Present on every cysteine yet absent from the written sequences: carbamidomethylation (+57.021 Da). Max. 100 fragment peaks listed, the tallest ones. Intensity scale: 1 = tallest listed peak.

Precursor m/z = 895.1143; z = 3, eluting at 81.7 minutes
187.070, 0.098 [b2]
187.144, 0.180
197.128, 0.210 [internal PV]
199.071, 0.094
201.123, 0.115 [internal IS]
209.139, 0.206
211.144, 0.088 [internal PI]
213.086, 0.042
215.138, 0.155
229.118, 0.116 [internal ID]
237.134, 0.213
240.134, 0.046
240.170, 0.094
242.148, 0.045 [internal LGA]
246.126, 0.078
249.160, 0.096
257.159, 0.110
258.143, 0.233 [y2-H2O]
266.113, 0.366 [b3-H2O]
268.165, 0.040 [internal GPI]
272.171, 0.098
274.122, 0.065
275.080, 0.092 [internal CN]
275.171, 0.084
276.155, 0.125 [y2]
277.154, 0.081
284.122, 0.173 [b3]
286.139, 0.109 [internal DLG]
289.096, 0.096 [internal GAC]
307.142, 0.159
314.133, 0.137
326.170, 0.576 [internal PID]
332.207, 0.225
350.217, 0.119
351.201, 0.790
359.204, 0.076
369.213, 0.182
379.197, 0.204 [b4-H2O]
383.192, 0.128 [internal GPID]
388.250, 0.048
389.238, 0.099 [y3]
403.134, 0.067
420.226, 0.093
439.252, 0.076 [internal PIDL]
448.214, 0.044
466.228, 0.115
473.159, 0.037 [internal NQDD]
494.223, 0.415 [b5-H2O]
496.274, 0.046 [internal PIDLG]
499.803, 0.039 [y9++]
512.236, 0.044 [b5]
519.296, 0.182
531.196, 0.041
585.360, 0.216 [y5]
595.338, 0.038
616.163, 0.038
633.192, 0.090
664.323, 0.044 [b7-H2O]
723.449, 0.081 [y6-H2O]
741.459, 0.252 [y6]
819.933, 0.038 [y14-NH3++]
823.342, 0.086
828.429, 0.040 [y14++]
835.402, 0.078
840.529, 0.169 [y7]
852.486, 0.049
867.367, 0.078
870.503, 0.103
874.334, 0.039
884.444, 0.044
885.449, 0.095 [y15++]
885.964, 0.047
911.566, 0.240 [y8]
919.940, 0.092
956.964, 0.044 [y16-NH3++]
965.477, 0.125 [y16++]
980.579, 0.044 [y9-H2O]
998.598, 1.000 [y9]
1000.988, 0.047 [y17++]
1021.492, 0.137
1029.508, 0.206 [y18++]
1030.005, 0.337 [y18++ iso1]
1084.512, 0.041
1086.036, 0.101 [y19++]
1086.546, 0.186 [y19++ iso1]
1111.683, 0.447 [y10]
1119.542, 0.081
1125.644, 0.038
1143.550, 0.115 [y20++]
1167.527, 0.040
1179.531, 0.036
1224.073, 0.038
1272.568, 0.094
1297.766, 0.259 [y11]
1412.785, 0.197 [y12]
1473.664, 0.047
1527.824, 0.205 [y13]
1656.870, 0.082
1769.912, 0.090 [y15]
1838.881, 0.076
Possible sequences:
* EGPIDLGACNQDDWISAVRPVIEK at M+1	very likely
Intensity explained: 60%
Bonds covered: 20 of 23
Protein: Ubiquitin carboxyl-terminal hydrolase isozyme L5 (UCHL5, Q9Y5K5)
Position in protein: 183-206
Observed mass: 2682.321 Da (M+1 peak)

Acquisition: Sample from Homo sapiens. Recorded for this sample: clinical group: rheumatoid arthritis; material: CD8+ T cells; treatment: tocilizumab; time: 4 months; method: LC-MS/MS Q Exactive. Proteolysis: trypsin. Frag. method: HCD.